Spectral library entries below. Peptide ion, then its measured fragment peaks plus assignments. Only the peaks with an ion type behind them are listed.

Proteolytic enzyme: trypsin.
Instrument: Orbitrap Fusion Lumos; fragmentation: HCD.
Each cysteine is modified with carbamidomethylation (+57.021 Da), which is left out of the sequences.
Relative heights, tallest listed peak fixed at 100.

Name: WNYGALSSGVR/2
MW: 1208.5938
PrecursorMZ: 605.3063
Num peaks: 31
136.076 8 immonium Y
159.092 69 immonium W
175.119 10 y1
221.093 3 YG internal
250.119 4 NY-CO internal
278.115 2 NY internal
284.104 51 b2-NH3
292.131 5 YGA internal
301.130 27 b2
314.184 2 y3-NH3
331.210 4 y3
401.217 3 y4-NH3
406.174 2 NYGA internal
418.243 10 y4
447.168 4 b3-NH3
464.193 3 b3
488.251 3 y5-NH3
504.189 5 b4-NH3
505.274 32 y5
575.226 3 b5-NH3
596.792 6 prec-NH3²⁺
618.359 38 y6
689.396 22 y7
728.407 2 y8-H2O
729.396 2 y8-NH3
746.417 87 y8
891.466 2 y9-H2O
892.455 3 y9-NH3
909.481 100 y9
1006.500 10 y10-NH3
1023.525 43 y10
Conf.: high